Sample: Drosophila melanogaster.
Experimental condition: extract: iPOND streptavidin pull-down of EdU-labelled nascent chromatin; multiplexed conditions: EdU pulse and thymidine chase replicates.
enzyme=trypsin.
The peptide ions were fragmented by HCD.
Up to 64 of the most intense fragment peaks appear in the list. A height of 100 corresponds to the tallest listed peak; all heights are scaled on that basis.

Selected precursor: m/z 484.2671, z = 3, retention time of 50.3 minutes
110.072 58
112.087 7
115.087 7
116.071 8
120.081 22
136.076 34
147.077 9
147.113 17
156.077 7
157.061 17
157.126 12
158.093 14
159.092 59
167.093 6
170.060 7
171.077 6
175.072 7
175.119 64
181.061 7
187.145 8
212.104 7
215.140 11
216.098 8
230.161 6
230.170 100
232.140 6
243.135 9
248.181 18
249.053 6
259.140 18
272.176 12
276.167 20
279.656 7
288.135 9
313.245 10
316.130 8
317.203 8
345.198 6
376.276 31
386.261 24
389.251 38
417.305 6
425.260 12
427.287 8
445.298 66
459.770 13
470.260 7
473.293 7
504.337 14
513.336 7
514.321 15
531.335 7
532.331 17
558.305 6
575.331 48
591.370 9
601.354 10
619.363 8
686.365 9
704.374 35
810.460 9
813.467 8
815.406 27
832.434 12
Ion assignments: 175.119 is y1, 276.167 is y2, 389.251 is y3, 575.331 is y4, 704.374 is y5, 832.434 is y6, 445.298 is b2, 532.331 is b3, 619.363 is b4, 158.093 is y1-17, 259.140 is y2-17, 558.305 is y4-17, 279.656 is y4-17^2, 686.365 is y5-18, 815.406 is y6-17, 427.287 is b2-18, 514.321 is b3-18, 601.354 is b4-18, 417.305 is a2, 504.337 is a3, 591.370 is a4, 147.077 is int. SS-28, 157.061 is int. SS-18, 175.072 is int. SS, 187.145 is int. LT-28, 215.140 is int. LT, 216.098 is int. SQ, 288.135 is int. EW-28, 316.130 is int. EW, 112.087 is imm. R-17, 159.092 is imm. W, 230.170 is intact tag
Candidate: SK(tmt)SSQEWLTR [high]
Formula: C60[13C]4H104N17[15N]O20
Theoretical neutral mass: 1449.7779 Da
Source protein: rRNA methyltransferase 2, mitochondrial (Mrm2, Q9VDT6)
Taxon: Drosophila melanogaster